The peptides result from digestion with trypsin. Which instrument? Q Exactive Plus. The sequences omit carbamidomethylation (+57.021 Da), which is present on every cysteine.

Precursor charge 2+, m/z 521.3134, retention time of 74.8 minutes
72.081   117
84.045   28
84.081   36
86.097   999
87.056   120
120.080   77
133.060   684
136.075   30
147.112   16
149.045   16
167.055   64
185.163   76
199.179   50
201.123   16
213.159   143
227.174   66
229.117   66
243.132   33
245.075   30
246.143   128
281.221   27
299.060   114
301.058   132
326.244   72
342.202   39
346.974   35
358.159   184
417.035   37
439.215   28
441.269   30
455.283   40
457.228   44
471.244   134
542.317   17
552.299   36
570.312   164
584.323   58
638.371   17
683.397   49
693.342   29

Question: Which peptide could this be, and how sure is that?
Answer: VLIEDIIIN, 99%

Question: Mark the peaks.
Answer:
| m/z | ion |
|---|---|
| 86.10 | L/I immonium |
| 133.06 | y(1) |
| 358.16 | internal IED |
| 570.31 | b(5) |
| 213.16 | b(2) |
| 471.24 | internal LIED |
| 246.14 | y(2) |
| 87.06 | N immonium |
| 72.08 | V immonium |
| 185.16 | a(2) |
| 326.24 | b(3) |
| 229.12 | y(2)-NH3 |
| 227.17 | internal LI |
| 199.18 | internal LI-CO |
| 683.40 | b(6) |
| 455.28 | b(4) |
| 342.20 | y(3)-NH3 |
| 552.30 | b(5)-H2O |
| 243.13 | internal IE |
| 245.08 | internal ED |
| 84.05 | E-H2O immonium |
| 542.32 | a(5) |

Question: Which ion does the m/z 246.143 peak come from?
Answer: m/z 246.143: y(2), the last 2 residues (IN), charge 1+.